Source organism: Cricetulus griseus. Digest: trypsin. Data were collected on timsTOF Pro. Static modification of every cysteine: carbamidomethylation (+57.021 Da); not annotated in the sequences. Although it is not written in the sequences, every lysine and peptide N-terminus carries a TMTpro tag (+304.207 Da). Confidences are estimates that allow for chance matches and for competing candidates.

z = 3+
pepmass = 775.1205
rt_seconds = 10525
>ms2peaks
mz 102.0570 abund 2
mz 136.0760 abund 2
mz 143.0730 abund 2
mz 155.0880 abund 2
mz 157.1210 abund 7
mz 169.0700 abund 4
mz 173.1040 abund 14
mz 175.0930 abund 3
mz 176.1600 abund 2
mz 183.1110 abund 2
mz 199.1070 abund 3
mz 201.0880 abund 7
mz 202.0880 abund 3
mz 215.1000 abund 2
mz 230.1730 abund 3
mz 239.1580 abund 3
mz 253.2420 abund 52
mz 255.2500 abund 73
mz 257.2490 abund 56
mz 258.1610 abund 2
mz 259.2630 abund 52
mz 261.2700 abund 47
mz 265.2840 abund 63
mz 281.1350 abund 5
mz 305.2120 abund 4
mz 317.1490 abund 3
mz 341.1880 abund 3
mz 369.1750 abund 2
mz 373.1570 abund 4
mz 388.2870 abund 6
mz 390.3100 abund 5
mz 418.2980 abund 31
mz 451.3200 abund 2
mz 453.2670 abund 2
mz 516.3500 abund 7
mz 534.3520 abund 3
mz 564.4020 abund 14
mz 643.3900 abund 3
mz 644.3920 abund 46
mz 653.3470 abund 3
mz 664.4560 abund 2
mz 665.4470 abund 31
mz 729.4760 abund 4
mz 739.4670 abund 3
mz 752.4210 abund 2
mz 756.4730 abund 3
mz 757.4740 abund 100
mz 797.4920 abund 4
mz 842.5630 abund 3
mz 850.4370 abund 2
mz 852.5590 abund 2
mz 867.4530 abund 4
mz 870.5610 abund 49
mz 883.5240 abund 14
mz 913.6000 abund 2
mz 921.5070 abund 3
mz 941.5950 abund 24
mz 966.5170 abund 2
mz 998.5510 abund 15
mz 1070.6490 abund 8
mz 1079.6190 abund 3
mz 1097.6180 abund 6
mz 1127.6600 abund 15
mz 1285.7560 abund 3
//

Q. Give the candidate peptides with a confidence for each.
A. IPELLAEGVVDSMTKL
Posterior probability: 0.99
Next best: none close

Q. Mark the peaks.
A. internal AE (201.0880); internal VD (215.1000); whole tag (305.2120); b1 (418.2980); internal PELL (453.2670); internal TK (534.3520); y2 (564.4020); b3 (644.3920); internal PELLAE (653.3470); y3 (665.4470); b4-H2O (739.4670); b4 (757.4740); a5 (842.5630); b5-H2O (852.5590); b5 (870.5610); y5 (883.5240); a6 (913.6000); b6 (941.5950); y6 (998.5510); b7 (1070.6490); y7-H2O (1079.6190); y7 (1097.6180); b8 (1127.6600)

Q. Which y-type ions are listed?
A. y2, y3, y5, y6 and y7.